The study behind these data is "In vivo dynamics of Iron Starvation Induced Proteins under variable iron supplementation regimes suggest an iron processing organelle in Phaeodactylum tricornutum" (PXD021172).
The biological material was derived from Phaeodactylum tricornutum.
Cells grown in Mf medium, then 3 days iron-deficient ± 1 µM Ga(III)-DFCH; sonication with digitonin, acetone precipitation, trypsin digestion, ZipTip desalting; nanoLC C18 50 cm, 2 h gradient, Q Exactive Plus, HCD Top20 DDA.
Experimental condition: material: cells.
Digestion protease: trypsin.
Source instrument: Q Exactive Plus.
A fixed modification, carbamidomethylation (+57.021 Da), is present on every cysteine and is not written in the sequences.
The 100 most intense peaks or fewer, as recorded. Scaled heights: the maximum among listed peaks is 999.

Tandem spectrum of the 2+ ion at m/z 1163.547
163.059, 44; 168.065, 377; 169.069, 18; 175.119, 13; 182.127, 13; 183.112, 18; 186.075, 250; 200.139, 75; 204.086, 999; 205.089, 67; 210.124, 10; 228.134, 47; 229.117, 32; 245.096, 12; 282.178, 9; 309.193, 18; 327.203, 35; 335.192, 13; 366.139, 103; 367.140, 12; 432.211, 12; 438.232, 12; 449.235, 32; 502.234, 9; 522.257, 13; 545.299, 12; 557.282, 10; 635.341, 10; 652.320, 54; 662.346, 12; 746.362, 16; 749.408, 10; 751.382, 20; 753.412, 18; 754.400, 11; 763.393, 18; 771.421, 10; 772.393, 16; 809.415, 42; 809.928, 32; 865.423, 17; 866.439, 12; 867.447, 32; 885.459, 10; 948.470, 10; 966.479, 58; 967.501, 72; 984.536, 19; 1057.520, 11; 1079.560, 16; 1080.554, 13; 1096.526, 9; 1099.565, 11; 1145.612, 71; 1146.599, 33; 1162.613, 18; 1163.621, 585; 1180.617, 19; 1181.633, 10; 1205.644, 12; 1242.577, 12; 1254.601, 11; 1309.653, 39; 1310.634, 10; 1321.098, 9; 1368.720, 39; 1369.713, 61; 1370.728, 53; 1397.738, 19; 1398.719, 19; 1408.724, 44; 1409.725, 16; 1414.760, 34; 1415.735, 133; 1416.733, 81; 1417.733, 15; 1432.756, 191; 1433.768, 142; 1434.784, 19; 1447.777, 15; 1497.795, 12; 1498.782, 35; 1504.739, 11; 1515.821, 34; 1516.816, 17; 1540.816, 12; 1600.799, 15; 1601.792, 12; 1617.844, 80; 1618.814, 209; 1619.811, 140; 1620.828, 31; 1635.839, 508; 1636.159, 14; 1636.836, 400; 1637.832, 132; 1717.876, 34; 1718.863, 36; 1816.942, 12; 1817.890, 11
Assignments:
| m/z | ion |
|---|---|
| 335.19 | y3 +STK |
| 449.24 | y4 +N |
| 662.35 | y6 +NV |
| 763.39 | y7 +T |
| 1205.64 | y11 |
| 228.13 | b2 +QV |
| 327.20 | b3 +V |
| 984.54 | b9 |
| 432.21 | y4-NH3 |
| 746.36 | y7-NH3 |
| 210.12 | b2-H2O |
| 309.19 | b3-H2O |
| 438.23 | b4-H2O |
| 753.41 | b7-H2O |
| 754.40 | b7-NH3 |
| 967.50 | b9-NH3 |
| 200.14 | a2 |
| 168.07 | HexNAc-2H2O |
| 186.08 | HexNAc-H2O |
| 204.09 | HexNAc |
| 366.14 | HexHexNAc |
| 1432.76 | Y0 |
| 1635.84 | Y1 |
| 229.12 | VE internal |
| 169.07 | HexNAc-2H2O M+1 |
| 205.09 | HexNAc M+1 |
| 367.14 | HexHexNAc M+1 |
| 1433.77 | Y0 M+1 |
| 1636.84 | Y1 M+1 |
| 1637.83 | Y1 M+2 |
Likeliest peptide: QVVETLTNVN(HexNAc2Hex3)STK picked at isotope +1
Match probability: 0.90
Alternative assignments: none in contention
Calculated mass: 2324.0741 Da; Bonds covered: 6 of 12; Residues the ladder does not order: Q1-V2, E4-L6, N8-V9, S11-K13